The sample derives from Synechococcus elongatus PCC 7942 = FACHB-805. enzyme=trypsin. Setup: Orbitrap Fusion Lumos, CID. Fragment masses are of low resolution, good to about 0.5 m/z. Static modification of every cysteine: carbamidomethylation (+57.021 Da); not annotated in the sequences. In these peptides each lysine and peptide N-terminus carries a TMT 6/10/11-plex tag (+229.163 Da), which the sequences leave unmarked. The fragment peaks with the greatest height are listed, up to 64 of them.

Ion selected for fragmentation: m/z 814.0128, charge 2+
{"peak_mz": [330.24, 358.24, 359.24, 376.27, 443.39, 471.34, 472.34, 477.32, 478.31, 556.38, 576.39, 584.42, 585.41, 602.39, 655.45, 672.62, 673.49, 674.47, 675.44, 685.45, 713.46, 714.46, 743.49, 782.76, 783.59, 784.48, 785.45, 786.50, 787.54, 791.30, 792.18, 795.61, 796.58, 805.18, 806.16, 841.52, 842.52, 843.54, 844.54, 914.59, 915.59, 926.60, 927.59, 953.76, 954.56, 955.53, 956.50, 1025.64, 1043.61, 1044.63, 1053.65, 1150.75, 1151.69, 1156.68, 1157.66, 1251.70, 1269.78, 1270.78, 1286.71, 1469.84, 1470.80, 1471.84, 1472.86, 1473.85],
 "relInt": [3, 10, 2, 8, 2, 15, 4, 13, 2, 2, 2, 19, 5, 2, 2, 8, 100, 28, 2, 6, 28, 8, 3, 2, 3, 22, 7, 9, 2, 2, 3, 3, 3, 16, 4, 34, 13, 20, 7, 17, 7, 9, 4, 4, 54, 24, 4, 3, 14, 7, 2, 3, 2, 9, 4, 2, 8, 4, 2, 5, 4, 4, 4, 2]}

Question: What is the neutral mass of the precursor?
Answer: Mass (neutral) 1626.011 Da, computed as (m/z − 1.00728) × 2.

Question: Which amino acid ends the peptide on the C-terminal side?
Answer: K, that is, lysine.

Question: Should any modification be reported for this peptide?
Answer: No reportable modification.

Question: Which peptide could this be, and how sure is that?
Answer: QLLEAGIPVTK (confidence 99%)

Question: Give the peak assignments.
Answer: 673.49: y(4)+; 954.56: b(7)+; 841.52: b(6)+; 674.47: y(4)+ iso1; 713.46: b(4)+; 955.53: b(7)+ iso1; 784.48: b(5)+; 843.54: y(6)+; 584.42: b(3)+; 914.59: y(7)+; 805.18: p-H2O++; 471.34: b(2)+; 1043.61: y(8)+; 842.52: b(6)+ iso1; 477.32: y(2)+; 358.24: b(1)+; 926.60: a(7)+; 1156.68: y(9)+; 786.50: y(5)+; 714.46: b(4)+ iso1; 1269.78: y(10)+; 376.27: y(1)+; 785.45: b(5)+ iso1; 844.54: y(6)+ iso1; 915.59: y(7)+ iso1; 1044.63: y(8)+ iso1; 685.45: a(4)+; 585.41: b(3)+ iso1; 1157.66: y(9)+ iso1; 1270.78: y(10)+ iso1; 472.34: b(2)+ iso1; 330.24: a(1)+; 1150.75: b(9)+; 1025.64: y(8)-H2O+; 443.39: a(2)+; 576.39: y(3)+; 787.54: y(5)+ iso1; 1151.69: b(9)+ iso1; 655.45: y(4)-H2O+; 478.31: y(2)+ iso1; 556.38: a(3)+

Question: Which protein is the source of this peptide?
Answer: Bifunctional purine biosynthesis protein PurH (purH, Q31R91), residues 39 to 49; number of other genes with the same peptide: 1.

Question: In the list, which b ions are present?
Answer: b1, b2, b3, b4, b5, b6, b7 and b9.

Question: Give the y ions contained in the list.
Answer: y1, y2, y3, y4, y5, y6, y7, y8, y9 and y10.